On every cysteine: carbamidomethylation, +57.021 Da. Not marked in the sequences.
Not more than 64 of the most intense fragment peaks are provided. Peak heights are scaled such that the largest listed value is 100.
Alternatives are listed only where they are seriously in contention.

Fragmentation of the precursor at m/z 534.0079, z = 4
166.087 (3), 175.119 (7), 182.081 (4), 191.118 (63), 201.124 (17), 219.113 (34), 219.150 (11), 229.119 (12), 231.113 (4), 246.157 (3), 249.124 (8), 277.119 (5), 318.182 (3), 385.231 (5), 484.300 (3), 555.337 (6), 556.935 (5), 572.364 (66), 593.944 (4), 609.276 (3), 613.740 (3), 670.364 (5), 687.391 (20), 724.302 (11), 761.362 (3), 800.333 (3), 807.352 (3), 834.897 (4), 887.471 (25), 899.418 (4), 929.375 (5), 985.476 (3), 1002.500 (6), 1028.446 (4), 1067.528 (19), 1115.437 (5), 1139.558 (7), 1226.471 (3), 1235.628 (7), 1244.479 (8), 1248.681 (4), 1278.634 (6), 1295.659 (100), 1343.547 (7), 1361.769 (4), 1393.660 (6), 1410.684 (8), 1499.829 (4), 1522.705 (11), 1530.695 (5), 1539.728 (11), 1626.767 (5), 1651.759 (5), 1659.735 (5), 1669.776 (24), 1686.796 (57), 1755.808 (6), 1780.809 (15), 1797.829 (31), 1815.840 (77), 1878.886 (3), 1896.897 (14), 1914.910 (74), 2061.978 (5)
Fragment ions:
ion	m/z
y1	175.12
y2	246.16
y5	572.36
y6	687.39
y8	887.47
y9	1002.50
y11	1295.66
y12	1410.68
y13	1539.73
y14	1686.80
y15	1815.84
y16	1914.91
y17	2061.98
b2	219.11
b3	318.18
y3-NH3	385.23
y4-NH3	484.30
y5-NH3	555.34
y6-NH3	670.36
y9-NH3	985.48
y11-NH3	1278.63
y12-NH3	1393.66
y13-NH3	1522.71
y13-H2O++	761.36
y14-NH3	1669.78
y14-H2O++	834.90
y15-H2O	1797.83
y15-H2O++	899.42
y16-H2O	1896.90
a2	191.12
internal-VE-CO	201.12
internal-VE	229.12
internal-EF-CO	249.12
internal-EF	277.12
Candidate: AFVEFEDHRDAEDAVRAR
ID confidence: confident, 99%
Modified residues: none
Precursor error: -0.5 ppm
Matched intensity: 81%
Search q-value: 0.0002
Species: Caenorhabditis elegans
Measured neutral mass: 2132.002 Da
Termini: one end was not made by the enzyme
Residues whose order the peaks leave open: H8-R9, A11-E12, A14-R16

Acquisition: Origin (species): Caenorhabditis elegans. Sample conditions: strain: syp-4::ha(ie29); gfp::cosa-1(meIs8); genotype: HA-tagged SYP-4, GFP-tagged COSA-1; material: meiotic nuclei from germline; time: young adult (48 hours after L1); medium: peptone-enriched nematode growth medium with E. coli OP50; treatment: bait: anti-HA antibody (SYP-4::HA); extract: anti-HA immunoprecipitation, in-gel digestion. The enzyme used for digestion was chymotrypsin.